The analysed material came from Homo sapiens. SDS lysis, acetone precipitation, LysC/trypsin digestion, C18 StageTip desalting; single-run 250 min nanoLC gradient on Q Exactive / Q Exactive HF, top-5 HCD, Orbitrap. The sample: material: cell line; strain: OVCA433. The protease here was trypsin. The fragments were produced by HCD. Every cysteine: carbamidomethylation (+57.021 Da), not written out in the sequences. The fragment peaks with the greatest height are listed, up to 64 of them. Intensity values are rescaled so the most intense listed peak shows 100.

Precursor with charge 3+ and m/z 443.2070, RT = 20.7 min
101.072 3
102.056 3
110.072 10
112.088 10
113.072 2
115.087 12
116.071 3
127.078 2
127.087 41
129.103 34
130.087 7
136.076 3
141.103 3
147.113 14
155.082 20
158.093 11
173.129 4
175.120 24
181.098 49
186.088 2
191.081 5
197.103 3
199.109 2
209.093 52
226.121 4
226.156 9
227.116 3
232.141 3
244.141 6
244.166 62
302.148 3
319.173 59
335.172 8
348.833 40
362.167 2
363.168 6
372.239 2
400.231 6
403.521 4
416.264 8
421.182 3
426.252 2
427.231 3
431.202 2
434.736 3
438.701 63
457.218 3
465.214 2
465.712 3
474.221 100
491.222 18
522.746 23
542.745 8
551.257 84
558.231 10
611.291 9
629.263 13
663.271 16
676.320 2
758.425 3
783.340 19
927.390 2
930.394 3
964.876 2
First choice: EPGPAGRGDGDSGR
Estimated probability: 99%
Alternatives: nothing close
PTMs: none
Elemental formula: C51H82N20O22
Share of listed intensity explained: 63%
Protein match: Epiplakin (EPPK1, P58107)
Residues whose order the peaks leave open: E1-P2, G6-R7, G8-D9, G10-D11
Fragment ions:
y10 2+	474.22
y12 2+	551.26
y9 2+	438.70
y3	319.17
b2-H2O	209.09
PG-CO internal	127.09
y11 3+	348.83
y1	175.12
y11 2+	522.75
PG internal	155.08
y5	491.22
y7	663.27
y1-NH3	158.09
immonium R-NH3	112.09
y12-NH3 2+	542.75
b4-H2O	363.17
GPA internal	226.12
a1	102.06
y2	232.14
y3-NH3	302.15
a2	199.11
y10-H2O 2+	465.21